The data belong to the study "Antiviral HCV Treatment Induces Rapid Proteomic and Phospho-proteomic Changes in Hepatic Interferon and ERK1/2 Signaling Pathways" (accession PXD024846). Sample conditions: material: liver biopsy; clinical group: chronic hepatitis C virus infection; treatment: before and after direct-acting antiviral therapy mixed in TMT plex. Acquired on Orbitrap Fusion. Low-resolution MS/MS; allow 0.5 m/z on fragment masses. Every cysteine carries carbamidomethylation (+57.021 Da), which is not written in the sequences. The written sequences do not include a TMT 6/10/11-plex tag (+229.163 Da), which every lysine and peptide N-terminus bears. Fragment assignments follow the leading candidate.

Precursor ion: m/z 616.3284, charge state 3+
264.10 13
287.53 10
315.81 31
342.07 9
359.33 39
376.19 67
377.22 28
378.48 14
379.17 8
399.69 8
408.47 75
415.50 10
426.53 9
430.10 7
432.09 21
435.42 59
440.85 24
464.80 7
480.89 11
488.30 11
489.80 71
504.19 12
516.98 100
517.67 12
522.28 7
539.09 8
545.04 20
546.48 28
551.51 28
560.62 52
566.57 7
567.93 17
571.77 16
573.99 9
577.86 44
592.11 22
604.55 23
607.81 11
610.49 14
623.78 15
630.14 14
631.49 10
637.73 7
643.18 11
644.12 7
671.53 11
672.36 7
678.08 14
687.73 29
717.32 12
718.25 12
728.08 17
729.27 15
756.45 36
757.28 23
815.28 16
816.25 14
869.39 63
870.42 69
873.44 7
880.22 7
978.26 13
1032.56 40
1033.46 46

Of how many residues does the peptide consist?
Length: 12 residues.

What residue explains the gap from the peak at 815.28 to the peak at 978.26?
Between the peaks lies a gap of 162.98, matching tyrosine (Y), for which the residue mass is 163.06.

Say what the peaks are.
315.81 -> y4-H3PO4++ | 376.19 -> y1 | 408.47 -> y5++ | 435.42 -> b6++ | 440.85 -> y6-H3PO4++ | 489.80 -> y6++ | 504.19 -> y2 | 516.98 -> b7++ | 546.48 -> y7++ | 560.62 -> b8++ | 610.49 -> precursor-H2O+++ | 643.18 -> b4 | 717.32 -> y5-H3PO4 or y10++ | 756.45 -> b5 | 815.28 -> y5 | 869.39 -> b6 | 978.26 -> y6 | 1032.56 -> b7

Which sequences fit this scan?
QGIDILYSGS[Phospho]QK
ID confidence: 0.98

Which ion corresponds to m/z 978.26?
The annotation at m/z 978.26 is y6, which stands for the last 6 residues (YSGSQK), charge 1+.